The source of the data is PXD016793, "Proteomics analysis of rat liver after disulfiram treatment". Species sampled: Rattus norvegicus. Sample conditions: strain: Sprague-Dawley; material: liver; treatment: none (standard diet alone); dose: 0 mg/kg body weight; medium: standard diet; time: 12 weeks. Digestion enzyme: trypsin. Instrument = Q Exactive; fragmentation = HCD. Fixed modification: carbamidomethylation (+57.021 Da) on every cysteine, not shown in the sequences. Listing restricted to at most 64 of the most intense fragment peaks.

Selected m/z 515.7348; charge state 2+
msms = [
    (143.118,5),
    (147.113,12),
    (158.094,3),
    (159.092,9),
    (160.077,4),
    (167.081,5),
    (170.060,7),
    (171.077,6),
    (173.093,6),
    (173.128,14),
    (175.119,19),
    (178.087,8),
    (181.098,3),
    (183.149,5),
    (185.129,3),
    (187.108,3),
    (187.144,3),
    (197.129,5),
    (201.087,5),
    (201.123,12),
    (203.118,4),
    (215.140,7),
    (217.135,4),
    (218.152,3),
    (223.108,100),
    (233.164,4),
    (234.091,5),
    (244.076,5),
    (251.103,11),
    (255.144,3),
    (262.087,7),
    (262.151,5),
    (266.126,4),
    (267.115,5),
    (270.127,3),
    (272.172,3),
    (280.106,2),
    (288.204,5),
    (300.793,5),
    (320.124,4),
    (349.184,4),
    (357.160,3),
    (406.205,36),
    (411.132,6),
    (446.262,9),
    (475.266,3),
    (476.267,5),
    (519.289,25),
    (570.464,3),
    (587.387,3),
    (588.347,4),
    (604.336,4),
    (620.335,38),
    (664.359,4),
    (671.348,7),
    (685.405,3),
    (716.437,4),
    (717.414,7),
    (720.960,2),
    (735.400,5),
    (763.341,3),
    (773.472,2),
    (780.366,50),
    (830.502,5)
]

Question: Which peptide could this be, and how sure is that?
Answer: SYCTLGSSR [secure]

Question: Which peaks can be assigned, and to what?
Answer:
175.12: y1
262.15: y2
349.18: y3
406.21: y4
519.29: y5
620.34: y6
780.37: y7
251.10: b2
411.13: b3
158.09: y1-NH3
763.34: y7-NH3
223.11: a2
187.14: internal TL-CO
197.13: internal TL-H2O
215.14: internal TL
234.09: internal CT-CO
244.08: internal CT-H2O
262.09: internal CT

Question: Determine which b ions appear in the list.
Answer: b2 and b3.

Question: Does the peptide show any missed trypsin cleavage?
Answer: Count: 0.